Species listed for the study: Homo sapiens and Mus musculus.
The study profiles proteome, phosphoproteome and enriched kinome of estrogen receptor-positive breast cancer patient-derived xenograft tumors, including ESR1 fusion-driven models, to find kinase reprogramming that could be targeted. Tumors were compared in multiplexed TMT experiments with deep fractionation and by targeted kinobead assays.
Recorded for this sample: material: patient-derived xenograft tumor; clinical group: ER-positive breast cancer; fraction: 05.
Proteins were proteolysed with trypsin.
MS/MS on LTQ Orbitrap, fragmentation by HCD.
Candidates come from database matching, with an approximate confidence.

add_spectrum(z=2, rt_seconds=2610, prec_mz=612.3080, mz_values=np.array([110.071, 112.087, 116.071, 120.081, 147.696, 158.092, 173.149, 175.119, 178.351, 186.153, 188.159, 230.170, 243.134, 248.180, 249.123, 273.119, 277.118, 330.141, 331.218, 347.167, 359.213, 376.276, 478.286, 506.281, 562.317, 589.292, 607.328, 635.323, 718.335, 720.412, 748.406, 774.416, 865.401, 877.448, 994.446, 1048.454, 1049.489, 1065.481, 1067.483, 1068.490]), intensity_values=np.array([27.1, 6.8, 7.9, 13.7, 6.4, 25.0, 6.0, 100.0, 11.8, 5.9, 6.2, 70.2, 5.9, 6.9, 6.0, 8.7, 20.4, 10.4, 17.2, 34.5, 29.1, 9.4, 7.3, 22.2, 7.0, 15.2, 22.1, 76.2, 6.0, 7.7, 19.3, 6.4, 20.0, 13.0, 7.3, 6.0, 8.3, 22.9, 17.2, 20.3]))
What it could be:
1) [TMT6plex]-EFEIEGDR	0.99
Modifications: a TMT 6/10/11-plex tag on the N-terminus | Molecular formula: C50[13C]4H83N12[15N]O19 | Theoretical neutral mass: 1222.6033 Da | Explained intensity: 76% | Backbone bonds with an ion: 6 of 7 | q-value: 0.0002 | Organism: Homo sapiens | Observed mass: 1222.601 Da | Residues whose order the peaks leave open: G6-D7
Labelled peaks:
mz,ion
112.087,imm. R-NH3
120.081,imm. F
158.092,y1-NH3
175.119,y1
230.170,cleaved tag
243.134,internal EI
249.123,internal FE-CO
273.119,y2-NH3
277.118,internal FE
330.141,y3-NH3
331.218,a1
347.167,y3
359.213,b1
478.286,a2
506.281,b2
589.292,y5
607.328,a3
635.323,b3
718.335,y6
720.412,a4
748.406,b4
865.401,y7
877.448,b5
1049.489,b7